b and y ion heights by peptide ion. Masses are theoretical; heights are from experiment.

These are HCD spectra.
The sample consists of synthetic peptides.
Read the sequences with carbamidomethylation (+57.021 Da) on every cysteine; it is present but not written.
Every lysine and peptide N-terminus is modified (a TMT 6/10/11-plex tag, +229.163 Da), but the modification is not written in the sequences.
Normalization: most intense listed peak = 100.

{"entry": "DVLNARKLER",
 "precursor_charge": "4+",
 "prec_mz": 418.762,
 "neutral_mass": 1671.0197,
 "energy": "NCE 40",
 "Mz": [175.12, 304.16, 334.55, 345.20, 372.57, 387.76, 410.26, 417.25, 419.27, 443.28, 444.27, 449.77, 456.96, 499.98, 557.35, 558.35, 614.89, 664.42, 671.39, 742.43, 898.53],
 "h": [57, 7, 4, 100, 2, 19, 8, 9, 43, 34, 84, 6, 1, 12, 21, 8, 4, 3, 15, 6, 2],
 "annotation": ["y1", "y2", "y6^3", "b1", "y7^3", "y4^2", "y8^3", "y3", "b7^3", "y9^3", "b2", "b6^2", "b8^3", "b9^3", "b3", "y7^2", "y8^2", "y9^2", "b4", "b5", "b6"]}

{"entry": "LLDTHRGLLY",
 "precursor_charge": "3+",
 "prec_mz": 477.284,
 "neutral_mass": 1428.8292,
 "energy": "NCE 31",
 "Mz": [182.08, 295.17, 343.25, 379.72, 430.24, 456.34, 483.29, 511.80, 568.34, 571.37, 621.37, 624.88, 672.41, 758.43, 809.47, 859.48, 974.51],
 "h": [28, 5, 6, 3, 7, 5, 8, 24, 100, 53, 7, 48, 4, 5, 1, 1, 1],
 "annotation": ["y1", "y2", "b1", "y6^2", "y7^2", "b2", "b6^2", "b7^2", "b8^2", "b3", "y5", "b9^2", "b4", "y6", "b5", "y7", "y8"]}

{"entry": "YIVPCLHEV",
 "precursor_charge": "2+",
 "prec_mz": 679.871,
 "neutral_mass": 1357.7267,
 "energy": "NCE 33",
 "Mz": [247.13, 384.19, 393.23, 497.27, 506.32, 556.81, 605.39, 621.33, 702.44, 754.36, 853.42, 862.47, 975.55],
 "h": [1, 45, 13, 5, 24, 63, 100, 56, 1, 17, 2, 44, 64],
 "annotation": ["y2", "y3", "b1", "y4", "b2", "b7^2", "b3", "b8^2", "b4", "y6", "y7", "b5", "b6"]}

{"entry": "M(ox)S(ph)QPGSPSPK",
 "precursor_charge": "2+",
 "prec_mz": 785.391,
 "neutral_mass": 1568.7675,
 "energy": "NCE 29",
 "Mz": [376.28, 377.21, 473.33, 544.20, 560.36, 657.41, 672.26, 801.47, 898.52, 913.37, 1026.58],
 "h": [8, 20, 65, 14, 5, 60, 15, 9, 100, 8, 22],
 "annotation": ["y1", "b1", "y2", "b2", "y3", "y4", "b3", "y6", "y7", "b6", "y8"]}

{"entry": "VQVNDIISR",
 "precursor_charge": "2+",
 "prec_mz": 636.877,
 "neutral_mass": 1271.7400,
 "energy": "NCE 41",
 "Mz": [175.12, 262.15, 329.24, 375.24, 457.30, 488.32, 556.37, 603.35, 670.41, 717.39, 785.44, 816.46, 898.52, 944.52, 1011.60],
 "h": [46, 12, 30, 8, 42, 64, 17, 5, 9, 7, 100, 9, 17, 15, 3],
 "annotation": ["y1", "y2", "b1", "y3", "b2", "y4", "b3", "y5", "b4", "y6", "b5", "y7", "b6", "y8", "b7"]}

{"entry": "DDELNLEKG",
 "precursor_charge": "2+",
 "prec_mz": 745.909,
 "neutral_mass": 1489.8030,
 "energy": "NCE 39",
 "Mz": [345.20, 433.30, 460.22, 562.34, 589.27, 675.42, 702.35, 708.39, 789.47, 816.39, 902.55, 929.48, 1031.59, 1058.52, 1146.62],
 "h": [49, 56, 100, 26, 66, 16, 29, 6, 15, 54, 9, 16, 8, 17, 5],
 "annotation": ["b1", "y2", "b2", "y3", "b3", "y4", "b4", "b8^2", "y5", "b5", "y6", "b6", "y7", "b7", "y8"]}

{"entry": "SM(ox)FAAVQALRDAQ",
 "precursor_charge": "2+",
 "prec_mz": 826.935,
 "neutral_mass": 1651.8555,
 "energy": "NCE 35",
 "Mz": [147.08, 317.20, 464.24, 489.24, 673.36, 682.34, 718.38, 753.38, 801.42, 852.45, 900.49, 971.53, 1042.56, 1189.63, 1435.76],
 "h": [50, 100, 25, 25, 50, 25, 25, 75, 50, 50, 50, 75, 75, 50, 50],
 "annotation": ["y1", "b1", "b2", "y4", "y6", "b4", "b11^2", "b5", "y7", "b6", "y8", "y9", "y10", "y11", "b11"]}

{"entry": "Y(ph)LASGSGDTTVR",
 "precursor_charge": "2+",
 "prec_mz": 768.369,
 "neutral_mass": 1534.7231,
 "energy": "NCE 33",
 "Mz": [175.12, 274.19, 375.24, 473.20, 476.28, 586.28, 591.31, 648.33, 657.32, 735.36, 744.35, 792.38, 801.37, 879.42, 888.41, 945.43, 950.45, 1060.45, 1063.54, 1361.62],
 "h": [51, 9, 7, 29, 100, 18, 4, 6, 20, 5, 12, 13, 6, 16, 4, 3, 16, 49, 14, 5],
 "annotation": ["y1", "y2", "y3", "b1", "y4", "b2", "y5", "y6", "b3", "y7", "b4", "y8", "b5", "y9", "b6", "b7", "y10", "b8", "y11", "b11"]}

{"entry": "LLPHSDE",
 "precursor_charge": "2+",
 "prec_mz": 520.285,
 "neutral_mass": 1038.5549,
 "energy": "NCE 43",
 "Mz": [148.06, 263.09, 343.25, 345.73, 389.24, 446.76, 456.34, 487.18, 553.39, 584.23],
 "h": [5, 2, 40, 4, 3, 3, 100, 2, 7, 2],
 "annotation": ["y1", "y2", "b1", "b4^2", "b5^2", "b6^2", "b2", "y4", "b3", "y5"]}

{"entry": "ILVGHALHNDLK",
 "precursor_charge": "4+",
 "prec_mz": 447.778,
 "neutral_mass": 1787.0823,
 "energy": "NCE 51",
 "Mz": [343.25, 375.25, 376.28, 410.77, 456.34, 489.36, 555.41, 604.39, 612.43, 718.43, 749.49, 820.52, 855.49],
 "h": [100, 11, 50, 2, 65, 16, 24, 5, 58, 3, 5, 3, 1],
 "annotation": ["b1", "b5^2", "y1", "b6^2", "b2", "y2", "b3", "y3", "b4", "y4", "b5", "b6", "y5"]}

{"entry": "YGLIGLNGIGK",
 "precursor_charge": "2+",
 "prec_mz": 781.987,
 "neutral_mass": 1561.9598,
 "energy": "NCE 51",
 "Mz": [376.28, 393.23, 433.30, 450.26, 546.38, 563.34, 603.40, 676.42, 717.45, 733.44, 846.53, 887.55, 960.57, 1017.59],
 "h": [21, 47, 20, 100, 1, 45, 5, 10, 3, 13, 2, 1, 2, 1],
 "annotation": ["y1", "b1", "y2", "b2", "y3", "b3", "y4", "b4", "y5", "b5", "b6", "y7", "b7", "b8"]}

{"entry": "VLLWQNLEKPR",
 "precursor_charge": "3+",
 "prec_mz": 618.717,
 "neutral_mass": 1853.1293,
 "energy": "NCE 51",
 "Mz": [175.12, 272.17, 329.24, 442.32, 555.41, 629.43, 741.49, 758.47, 869.54, 871.56, 983.59, 985.60, 1113.66, 1299.74],
 "h": [28, 26, 86, 100, 54, 8, 7, 5, 3, 3, 1, 4, 3, 2],
 "annotation": ["y1", "y2", "b1", "b2", "b3", "y3", "b4", "y4", "b5", "y5", "b6", "y6", "y7", "y8"]}

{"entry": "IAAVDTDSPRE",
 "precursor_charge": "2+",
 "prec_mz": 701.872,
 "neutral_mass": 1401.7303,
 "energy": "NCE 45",
 "Mz": [304.16, 343.25, 401.21, 414.29, 485.33, 488.25, 584.40, 603.27, 699.42, 704.32, 800.47, 915.50, 989.45, 1002.53, 1060.49],
 "h": [7, 50, 26, 53, 54, 100, 21, 3, 34, 29, 3, 19, 4, 4, 7],
 "annotation": ["y2", "b1", "y3", "b2", "b3", "y4", "b4", "y5", "b5", "y6", "b6", "b7", "y9", "b8", "y10"]}